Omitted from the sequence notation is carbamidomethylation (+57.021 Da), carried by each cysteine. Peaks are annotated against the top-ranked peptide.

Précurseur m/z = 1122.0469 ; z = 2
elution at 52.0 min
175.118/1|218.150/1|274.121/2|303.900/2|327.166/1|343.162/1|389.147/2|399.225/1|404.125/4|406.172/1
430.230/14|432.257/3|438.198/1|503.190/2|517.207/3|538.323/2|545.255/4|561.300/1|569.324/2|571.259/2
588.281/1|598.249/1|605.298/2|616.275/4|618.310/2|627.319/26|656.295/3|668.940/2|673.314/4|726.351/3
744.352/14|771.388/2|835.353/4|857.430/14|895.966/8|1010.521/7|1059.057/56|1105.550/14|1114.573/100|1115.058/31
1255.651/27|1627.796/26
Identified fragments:
218.15: y2
274.12: b2
343.16: DQV internal
389.15: b3
399.23: DAVL internal
404.13: CDQ internal
430.23: y4
503.19: CDQV internal
517.21: b4
545.26: y5
588.28: a5
616.28: b5
656.30: y6-17
673.31: y6
744.35: y7
857.43: y8
1010.52: y10-17
1255.65: y12
1627.80: y16
Suggested sequence: LCDQVSDAVLDAVLAQDPDAK (confidence 99%)
Molecular formula: C94H155N25O36S
Explained intensity: 33%
Cleavages seen: 11 of 20
Source protein: S-adenosylmethionine synthase (PPAR00522_LOCUS7771, A0A7S0YBR9)

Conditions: Organism of origin: Polytomella sp. SAG 198.80. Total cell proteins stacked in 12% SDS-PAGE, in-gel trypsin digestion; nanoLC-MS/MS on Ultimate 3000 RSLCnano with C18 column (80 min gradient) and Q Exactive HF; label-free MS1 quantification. Proteins were digested with trypsin. The mass spectrometer was Q Exactive HF.